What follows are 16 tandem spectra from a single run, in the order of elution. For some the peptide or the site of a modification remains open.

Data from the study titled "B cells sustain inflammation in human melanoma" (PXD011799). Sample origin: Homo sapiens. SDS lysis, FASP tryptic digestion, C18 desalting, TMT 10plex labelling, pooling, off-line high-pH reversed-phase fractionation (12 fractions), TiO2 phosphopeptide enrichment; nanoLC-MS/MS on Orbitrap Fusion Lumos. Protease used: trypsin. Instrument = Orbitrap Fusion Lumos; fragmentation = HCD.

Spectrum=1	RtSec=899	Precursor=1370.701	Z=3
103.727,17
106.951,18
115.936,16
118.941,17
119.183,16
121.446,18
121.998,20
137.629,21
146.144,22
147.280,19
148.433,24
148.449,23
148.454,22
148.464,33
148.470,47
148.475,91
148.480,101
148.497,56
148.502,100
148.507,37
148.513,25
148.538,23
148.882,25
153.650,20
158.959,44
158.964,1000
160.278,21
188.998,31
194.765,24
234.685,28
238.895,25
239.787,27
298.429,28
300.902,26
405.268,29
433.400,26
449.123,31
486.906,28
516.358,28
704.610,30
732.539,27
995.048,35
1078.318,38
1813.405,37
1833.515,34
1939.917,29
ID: unknown
Observed mass: 4109.081 Da

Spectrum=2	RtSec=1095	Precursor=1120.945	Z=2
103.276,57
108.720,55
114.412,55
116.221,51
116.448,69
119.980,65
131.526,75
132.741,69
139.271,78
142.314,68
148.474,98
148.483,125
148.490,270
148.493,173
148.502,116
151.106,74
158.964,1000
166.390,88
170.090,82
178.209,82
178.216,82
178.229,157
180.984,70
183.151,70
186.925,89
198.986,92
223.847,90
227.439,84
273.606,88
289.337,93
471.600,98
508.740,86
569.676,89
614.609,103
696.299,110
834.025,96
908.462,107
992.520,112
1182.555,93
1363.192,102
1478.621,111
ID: no confident match
Observed mass: 2239.875 Da

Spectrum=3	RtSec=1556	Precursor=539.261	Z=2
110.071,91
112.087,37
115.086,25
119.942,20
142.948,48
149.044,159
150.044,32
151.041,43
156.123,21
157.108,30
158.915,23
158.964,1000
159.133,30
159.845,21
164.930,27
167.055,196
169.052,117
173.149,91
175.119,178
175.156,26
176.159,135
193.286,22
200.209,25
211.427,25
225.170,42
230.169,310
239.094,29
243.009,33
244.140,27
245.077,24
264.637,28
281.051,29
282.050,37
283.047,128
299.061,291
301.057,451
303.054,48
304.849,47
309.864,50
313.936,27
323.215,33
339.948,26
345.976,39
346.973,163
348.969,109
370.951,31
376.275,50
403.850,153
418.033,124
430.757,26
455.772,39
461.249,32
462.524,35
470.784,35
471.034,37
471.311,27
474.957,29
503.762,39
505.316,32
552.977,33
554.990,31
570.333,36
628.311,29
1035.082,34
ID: not identified
Observed mass: 1076.507 Da

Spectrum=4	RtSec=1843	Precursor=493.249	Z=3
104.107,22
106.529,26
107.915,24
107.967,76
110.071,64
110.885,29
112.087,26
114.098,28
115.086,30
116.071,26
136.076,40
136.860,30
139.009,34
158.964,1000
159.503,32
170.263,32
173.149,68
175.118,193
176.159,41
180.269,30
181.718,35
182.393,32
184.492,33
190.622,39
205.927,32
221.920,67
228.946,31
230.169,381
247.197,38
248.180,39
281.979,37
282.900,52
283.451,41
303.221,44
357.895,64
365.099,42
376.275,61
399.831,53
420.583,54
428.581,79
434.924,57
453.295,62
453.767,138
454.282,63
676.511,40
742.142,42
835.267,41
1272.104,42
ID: no peptide assigned
Observed mass: 1476.725 Da

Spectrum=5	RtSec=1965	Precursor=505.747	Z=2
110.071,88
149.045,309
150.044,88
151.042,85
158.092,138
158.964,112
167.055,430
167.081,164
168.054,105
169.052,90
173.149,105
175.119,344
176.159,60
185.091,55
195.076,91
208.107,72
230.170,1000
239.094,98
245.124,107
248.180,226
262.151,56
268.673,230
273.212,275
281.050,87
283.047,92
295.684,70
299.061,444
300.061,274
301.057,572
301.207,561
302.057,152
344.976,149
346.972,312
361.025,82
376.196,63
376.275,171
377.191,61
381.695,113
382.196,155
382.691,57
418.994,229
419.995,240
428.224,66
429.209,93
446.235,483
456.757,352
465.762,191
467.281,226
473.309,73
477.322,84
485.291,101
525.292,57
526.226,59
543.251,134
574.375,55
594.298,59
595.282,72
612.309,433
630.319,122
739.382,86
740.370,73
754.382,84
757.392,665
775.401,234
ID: (+229.16)-APS(+79.97)PSSR [medium]
Observed mass: 1009.479 Da
Explained peaks:
* 175.119 = y(1)+
* 262.151 = y(2)+
* 446.235 = y(4)+
* 301.207 = b(1)+
* 158.092 = y(1)-NH3+
* 245.124 = y(2)-NH3+
* 428.224 = y(4)-H2O+
* 429.209 = y(4)-NH3+
* 612.309 = y(6)-H3PO4+
* 467.281 = b(3)-H3PO4+
* 273.212 = a(1)+
* 456.757 = prec-H3PO4++
* 230.170 = intact tag

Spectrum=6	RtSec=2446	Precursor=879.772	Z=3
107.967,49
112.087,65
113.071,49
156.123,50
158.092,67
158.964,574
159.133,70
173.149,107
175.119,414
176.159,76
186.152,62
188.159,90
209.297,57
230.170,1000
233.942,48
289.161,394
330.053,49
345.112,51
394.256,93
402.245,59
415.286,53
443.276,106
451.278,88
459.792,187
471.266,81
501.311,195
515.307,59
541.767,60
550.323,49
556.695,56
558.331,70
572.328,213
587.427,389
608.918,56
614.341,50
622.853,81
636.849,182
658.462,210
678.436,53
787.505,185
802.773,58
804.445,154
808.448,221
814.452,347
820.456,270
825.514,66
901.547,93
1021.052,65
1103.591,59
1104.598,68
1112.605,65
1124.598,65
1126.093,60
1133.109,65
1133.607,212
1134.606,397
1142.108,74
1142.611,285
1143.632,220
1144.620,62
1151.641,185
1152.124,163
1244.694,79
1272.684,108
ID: (+229.16)-K(+229.16)AENQNESS(+79.97)QGK(+229.16)S(+79.97)IGGR [medium]; alternatively (+229.16)-K(+229.16)AENQNES(+79.97)SQGK(+229.16)S(+79.97)IGGR [very low]
The site of the modification is ambiguous.
From protein: Serine/threonine-protein kinase tousled-like 1 (TLK1, Q9UKI8); Protein's organism: Homo sapiens; Observed mass: 2636.294 Da
Explained peaks for the first candidate:
* 175.119 = y(1)+
* 289.161 = y(3)+
* 402.245 = y(4)+
* 587.427 = b(1)+
* 658.462 = b(2)+
* 787.505 = b(3)+
* 394.256 = b(3)++
* 901.547 = b(4)+
* 451.278 = b(4)++
* 515.307 = b(5)++
* 572.328 = b(6)++
* 1272.684 = b(7)+
* 636.849 = b(7)++
* 158.092 = y(1)-NH3+
* 471.266 = y(5)-H3PO4+
* 443.276 = y(7)-H3PO4++
* 1126.093 = b(14)-H3PO4++
* 1244.694 = a(7)+
* 112.087 = imm R-NH3
* 230.170 = intact tag

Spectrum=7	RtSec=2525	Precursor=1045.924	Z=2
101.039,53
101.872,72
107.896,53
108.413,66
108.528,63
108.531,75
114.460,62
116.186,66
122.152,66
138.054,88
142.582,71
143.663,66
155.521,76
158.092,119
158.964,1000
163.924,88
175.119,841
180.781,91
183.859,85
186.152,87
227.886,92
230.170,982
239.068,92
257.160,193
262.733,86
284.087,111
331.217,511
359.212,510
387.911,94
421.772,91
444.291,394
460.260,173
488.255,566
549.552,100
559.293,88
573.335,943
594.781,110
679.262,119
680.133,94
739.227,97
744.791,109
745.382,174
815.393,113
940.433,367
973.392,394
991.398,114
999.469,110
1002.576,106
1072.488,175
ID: unassigned
Observed mass: 2089.833 Da

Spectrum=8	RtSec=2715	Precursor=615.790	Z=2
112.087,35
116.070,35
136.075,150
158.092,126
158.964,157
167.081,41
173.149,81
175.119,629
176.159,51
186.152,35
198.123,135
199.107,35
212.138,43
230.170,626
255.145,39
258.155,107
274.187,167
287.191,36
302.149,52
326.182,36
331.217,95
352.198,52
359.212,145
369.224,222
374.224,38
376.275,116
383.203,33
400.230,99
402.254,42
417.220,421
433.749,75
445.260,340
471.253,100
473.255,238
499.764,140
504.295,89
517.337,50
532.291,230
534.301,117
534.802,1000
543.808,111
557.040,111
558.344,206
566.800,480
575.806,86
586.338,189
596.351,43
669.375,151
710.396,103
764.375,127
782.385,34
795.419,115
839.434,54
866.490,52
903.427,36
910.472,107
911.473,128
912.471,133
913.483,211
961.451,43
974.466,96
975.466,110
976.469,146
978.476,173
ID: (+229.16)-GSASYS(+79.97)PPR [low]
Observed mass: 1229.565 Da
Explained peaks:
* 175.119 = y(1)+
* 369.224 = y(3)+
* 287.191 = b(1)+
* 374.224 = b(2)+
* 445.260 = b(3)+
* 532.291 = b(4)+
* 158.092 = y(1)-NH3+
* 255.145 = y(2)-NH3+
* 352.198 = y(3)-NH3+
* 764.375 = b(6)-H3PO4+
* 504.295 = a(4)+
* 566.800 = prec-H3PO4++
* 112.087 = imm R-NH3
* 136.075 = imm Y
* 230.170 = intact tag

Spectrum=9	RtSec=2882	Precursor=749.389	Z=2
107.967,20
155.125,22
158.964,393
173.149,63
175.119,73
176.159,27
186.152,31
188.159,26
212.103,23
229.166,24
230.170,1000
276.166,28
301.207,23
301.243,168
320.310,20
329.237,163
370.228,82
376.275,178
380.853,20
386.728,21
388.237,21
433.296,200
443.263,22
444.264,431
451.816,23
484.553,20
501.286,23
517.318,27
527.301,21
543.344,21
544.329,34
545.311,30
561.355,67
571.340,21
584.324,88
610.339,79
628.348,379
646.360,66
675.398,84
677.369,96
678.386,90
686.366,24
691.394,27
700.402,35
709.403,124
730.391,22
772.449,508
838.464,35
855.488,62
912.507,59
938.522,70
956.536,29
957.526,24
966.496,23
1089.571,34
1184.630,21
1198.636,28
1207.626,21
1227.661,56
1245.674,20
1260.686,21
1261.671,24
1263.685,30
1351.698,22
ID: (+229.16)-VDTT(+79.97)PNQGK(+229.16) [high]
Share of listed intensity explained: 62%; Cleavages seen: 8 of 8; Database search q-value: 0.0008; From protein: Ribosome-binding protein 1 (RRBP1, Q9P2E9); Protein's organism: Homo sapiens; Observed mass: 1496.763 Da
Explained peaks:
* 376.275 = y(1)+
* 433.296 = y(2)+
* 561.355 = y(3)+
* 675.398 = y(4)+
* 772.449 = y(5)+
* 386.728 = y(5)++
* 329.237 = b(1)+
* 444.264 = b(2)+
* 545.311 = b(3)+
* 543.344 = y(3)-H2O+
* 544.329 = y(3)-NH3+
* 855.488 = y(6)-H3PO4+
* 956.536 = y(7)-H3PO4+
* 527.301 = b(3)-H2O+
* 628.348 = b(4)-H3PO4+
* 301.243 = a(1)+
* 517.318 = a(3)+
* 700.402 = prec-H3PO4++
* 212.103 = internal-PN
* 230.170 = intact tag

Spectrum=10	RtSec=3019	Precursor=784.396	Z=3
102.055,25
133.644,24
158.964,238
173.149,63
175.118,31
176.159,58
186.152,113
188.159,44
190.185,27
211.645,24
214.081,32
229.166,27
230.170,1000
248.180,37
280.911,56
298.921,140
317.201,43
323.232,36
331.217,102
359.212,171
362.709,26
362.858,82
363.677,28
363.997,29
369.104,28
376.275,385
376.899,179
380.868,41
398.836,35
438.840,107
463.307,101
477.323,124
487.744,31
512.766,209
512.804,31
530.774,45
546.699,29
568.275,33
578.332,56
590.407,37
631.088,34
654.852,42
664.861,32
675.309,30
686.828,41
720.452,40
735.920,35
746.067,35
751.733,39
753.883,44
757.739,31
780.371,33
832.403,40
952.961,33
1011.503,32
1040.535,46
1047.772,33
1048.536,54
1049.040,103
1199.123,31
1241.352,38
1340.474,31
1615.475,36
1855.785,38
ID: unknown
Observed mass: 2350.166 Da

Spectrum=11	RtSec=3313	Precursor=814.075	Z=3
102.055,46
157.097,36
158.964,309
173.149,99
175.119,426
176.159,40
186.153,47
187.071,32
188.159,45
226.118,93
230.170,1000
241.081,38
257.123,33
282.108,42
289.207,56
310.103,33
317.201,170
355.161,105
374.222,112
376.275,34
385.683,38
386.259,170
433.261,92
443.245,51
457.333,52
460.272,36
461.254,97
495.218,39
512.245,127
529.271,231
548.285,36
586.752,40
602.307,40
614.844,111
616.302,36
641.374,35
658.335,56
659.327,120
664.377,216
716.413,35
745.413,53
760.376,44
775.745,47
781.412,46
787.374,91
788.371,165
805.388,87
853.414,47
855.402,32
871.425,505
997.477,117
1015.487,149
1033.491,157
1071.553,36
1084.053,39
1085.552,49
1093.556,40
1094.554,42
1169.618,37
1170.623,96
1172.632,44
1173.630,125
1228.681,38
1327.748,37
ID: (+229.16)-SGSS(+79.97)QELDVK(+229.16)PSASPQER [fairly high]; alternatively (+229.16)-SGS(+79.97)SQELDVK(+229.16)PSASPQER [very low]
The site of the modification is ambiguous.
Share of listed intensity explained: 61%; Cleavages seen: 9 of 17; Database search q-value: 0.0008; From protein: Serine/arginine repetitive matrix protein 2 (SRRM2, Q9UQ35); Protein's organism: Homo sapiens; Observed mass: 2439.203 Da
Explained peaks for the first candidate:
* 175.119 = y(1)+
* 529.271 = y(4)+
* 616.302 = y(5)+
* 871.425 = y(8)+
* 1228.681 = y(9)+
* 614.844 = y(9)++
* 1327.748 = y(10)+
* 664.377 = y(10)++
* 317.201 = b(1)+
* 374.222 = b(2)+
* 461.254 = b(3)+
* 512.245 = y(4)-NH3+
* 853.414 = y(8)-H2O+
* 443.245 = b(3)-H2O+
* 658.335 = b(5)-H3PO4+
* 787.374 = b(6)-H3PO4+
* 1015.487 = b(8)-H3PO4+
* 289.207 = a(1)+
* 433.261 = a(3)+
* 781.412 = prec-H3PO4+++
* 226.118 = internal-PQ
* 355.161 = internal-PQE
* 457.333 = internal-VK(+229.16)
* 102.055 = imm E
* 230.170 = intact tag

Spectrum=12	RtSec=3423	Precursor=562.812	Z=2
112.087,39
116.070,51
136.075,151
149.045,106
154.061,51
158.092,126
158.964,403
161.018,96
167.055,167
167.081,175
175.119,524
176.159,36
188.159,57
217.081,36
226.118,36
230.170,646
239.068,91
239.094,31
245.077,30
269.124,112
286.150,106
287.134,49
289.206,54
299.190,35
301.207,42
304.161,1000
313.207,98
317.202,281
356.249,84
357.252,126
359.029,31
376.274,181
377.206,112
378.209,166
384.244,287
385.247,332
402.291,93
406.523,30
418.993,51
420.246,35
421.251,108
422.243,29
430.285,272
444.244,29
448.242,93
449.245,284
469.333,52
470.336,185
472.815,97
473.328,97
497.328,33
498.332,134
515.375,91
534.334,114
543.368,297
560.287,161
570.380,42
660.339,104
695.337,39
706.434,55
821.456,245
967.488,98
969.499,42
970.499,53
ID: (+229.16)-SILYDER [fairly high]
Share of listed intensity explained: 46%; Cleavages seen: 6 of 6; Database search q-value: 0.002; From protein: Proteasome subunit alpha type-2 (PSMA2, P25787); Protein's organism: Homo sapiens; Observed mass: 1123.609 Da
Explained peaks:
* 175.119 = y(1)+
* 304.161 = y(2)+
* 695.337 = y(5)+
* 317.202 = b(1)+
* 430.285 = b(2)+
* 543.368 = b(3)+
* 706.434 = b(4)+
* 821.456 = b(5)+
* 158.092 = y(1)-NH3+
* 286.150 = y(2)-H2O+
* 287.134 = y(2)-NH3+
* 289.206 = a(1)+
* 402.291 = a(2)+
* 515.375 = a(3)+
* 112.087 = imm R-NH3
* 136.075 = imm Y
* 230.170 = intact tag

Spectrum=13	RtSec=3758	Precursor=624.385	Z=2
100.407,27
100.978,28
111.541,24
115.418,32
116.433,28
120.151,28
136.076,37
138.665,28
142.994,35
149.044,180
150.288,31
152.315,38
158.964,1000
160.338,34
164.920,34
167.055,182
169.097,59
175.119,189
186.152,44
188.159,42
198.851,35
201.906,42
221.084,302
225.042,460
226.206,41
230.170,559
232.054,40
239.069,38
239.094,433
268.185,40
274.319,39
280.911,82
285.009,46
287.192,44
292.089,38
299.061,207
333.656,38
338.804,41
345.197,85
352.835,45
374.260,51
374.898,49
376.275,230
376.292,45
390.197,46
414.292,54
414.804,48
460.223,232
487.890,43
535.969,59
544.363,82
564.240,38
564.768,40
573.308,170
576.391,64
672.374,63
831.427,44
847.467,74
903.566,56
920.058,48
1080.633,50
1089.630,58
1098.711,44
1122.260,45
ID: (+229.16)-DDLVTVK(+229.16) [very low]
Observed mass: 1246.755 Da
Explained peaks:
* 376.275 = y(1)+
* 576.391 = y(3)+
* 903.566 = y(6)+
* 345.197 = b(1)+
* 460.223 = b(2)+
* 573.308 = b(3)+
* 672.374 = b(4)+
* 230.170 = intact tag

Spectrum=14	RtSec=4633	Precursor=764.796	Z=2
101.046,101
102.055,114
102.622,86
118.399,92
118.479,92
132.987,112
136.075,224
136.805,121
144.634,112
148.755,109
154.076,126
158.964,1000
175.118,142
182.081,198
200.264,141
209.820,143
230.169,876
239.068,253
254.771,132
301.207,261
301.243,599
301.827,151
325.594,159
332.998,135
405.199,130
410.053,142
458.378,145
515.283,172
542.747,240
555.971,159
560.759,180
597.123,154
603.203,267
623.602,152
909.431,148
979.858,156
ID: unidentified
Observed mass: 1527.577 Da

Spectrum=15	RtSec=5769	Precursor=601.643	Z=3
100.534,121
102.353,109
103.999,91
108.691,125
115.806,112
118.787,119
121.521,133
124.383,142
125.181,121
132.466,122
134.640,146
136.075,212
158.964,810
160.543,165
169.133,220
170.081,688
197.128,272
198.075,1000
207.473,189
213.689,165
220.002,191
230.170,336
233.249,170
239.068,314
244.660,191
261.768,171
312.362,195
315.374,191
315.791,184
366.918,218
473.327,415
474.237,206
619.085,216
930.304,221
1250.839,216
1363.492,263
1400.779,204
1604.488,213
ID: unidentified
Observed mass: 1801.907 Da

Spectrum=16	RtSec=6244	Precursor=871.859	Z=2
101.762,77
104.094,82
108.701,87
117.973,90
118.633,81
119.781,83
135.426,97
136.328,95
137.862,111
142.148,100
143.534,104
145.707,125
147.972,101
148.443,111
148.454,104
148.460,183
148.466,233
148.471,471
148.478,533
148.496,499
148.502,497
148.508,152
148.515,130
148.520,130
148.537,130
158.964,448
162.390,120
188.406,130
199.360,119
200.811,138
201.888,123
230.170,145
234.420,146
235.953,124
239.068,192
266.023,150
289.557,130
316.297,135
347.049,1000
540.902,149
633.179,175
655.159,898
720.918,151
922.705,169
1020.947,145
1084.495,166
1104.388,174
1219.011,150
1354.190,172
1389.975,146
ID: no reliable match
Observed mass: 1741.703 Da